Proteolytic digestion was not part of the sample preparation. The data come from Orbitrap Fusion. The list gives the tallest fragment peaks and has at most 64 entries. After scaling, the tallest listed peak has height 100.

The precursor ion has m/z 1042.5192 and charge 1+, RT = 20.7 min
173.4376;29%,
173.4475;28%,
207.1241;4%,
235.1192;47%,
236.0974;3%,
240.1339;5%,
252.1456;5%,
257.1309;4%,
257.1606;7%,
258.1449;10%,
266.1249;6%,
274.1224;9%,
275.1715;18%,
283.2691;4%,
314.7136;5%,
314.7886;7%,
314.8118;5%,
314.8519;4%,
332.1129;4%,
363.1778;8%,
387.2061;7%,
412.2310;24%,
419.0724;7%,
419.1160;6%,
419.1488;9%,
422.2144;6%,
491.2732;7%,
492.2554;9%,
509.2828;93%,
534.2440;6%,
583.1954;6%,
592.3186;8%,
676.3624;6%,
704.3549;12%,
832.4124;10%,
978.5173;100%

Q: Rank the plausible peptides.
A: AAMLM[Oxidation]PHQK, 99%

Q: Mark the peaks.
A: y2 at 275.1715, y3 at 412.2310, y4 at 509.2828, b3 at 274.1224, b4 at 387.2061, b5 at 534.2440, y2-H2O at 257.1606, y4-H2O at 491.2732, y4-NH3 at 492.2554, y5-CH4SO at 592.3186, b7-CH4SO at 704.3549, b8-CH4SO at 832.4124, parent-CH4SO at 978.5173, int PHQ at 363.1778

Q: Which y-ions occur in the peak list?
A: y2, y3 and y4.

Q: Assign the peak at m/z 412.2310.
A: It is y3 at m/z 412.2310: the last 3 residues (HQK), charge 1+.